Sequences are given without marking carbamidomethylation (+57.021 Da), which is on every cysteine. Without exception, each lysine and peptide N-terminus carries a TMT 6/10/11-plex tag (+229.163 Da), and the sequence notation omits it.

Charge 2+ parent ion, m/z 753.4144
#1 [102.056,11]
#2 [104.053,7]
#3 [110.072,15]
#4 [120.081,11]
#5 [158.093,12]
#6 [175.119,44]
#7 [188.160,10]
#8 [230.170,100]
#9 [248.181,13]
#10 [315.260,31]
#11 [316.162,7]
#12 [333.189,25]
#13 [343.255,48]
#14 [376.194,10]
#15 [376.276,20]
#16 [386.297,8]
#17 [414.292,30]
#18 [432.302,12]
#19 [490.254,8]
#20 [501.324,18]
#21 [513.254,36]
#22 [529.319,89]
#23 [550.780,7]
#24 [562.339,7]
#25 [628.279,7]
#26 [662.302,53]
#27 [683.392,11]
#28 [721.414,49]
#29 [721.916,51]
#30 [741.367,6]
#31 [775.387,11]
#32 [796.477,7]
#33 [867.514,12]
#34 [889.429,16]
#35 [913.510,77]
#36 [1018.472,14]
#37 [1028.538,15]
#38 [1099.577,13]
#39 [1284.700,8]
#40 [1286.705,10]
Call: LADM[Oxidation]ALALESAR (0.90)
PTMs: oxidation on M4
Elemental formula: C61[13C]4H113N16[15N]O21S
Theoretical neutral mass: 1504.8122 Da
Error: +1.3 ppm
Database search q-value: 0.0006
Species: Mus musculus
Residues the ladder does not order: M4-E9, S10-A11
Fragment matches: E immonium (102.056), M immonium (104.053), y1-NH3 (158.093), y1 (175.119), cleaved tag (230.170), a1 (315.260), y3-NH3 (316.162), y3 (333.189), b1 (343.255), a2 (386.297), b2 (414.292), a3 (501.324), b3 (529.319), b5-CH4SO (683.392), p-CH4SO^2 (721.414), p-CH4SO^2 isotope (721.916), b6-CH4SO (796.477), b7-CH4SO (867.514), b7-H2O (913.510), y10-CH4SO (1028.538), y11-CH4SO (1099.577)

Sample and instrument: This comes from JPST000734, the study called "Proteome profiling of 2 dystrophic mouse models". The specimen is from Mus musculus. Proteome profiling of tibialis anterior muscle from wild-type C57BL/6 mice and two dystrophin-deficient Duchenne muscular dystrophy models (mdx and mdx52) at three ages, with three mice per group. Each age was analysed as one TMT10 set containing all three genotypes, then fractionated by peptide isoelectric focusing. Conditions of this sample: strain: C57BL/6 background; material: tibialis anterior muscle; health: mixed: healthy and Duchenne muscular dystrophy models; multiplexed genotypes: wild type, mdx, mdx52 (3 mice each); fraction: IEF fraction 22. Protease for the digest: trypsin. Instrument: Q Exactive; fragmentation: HCD.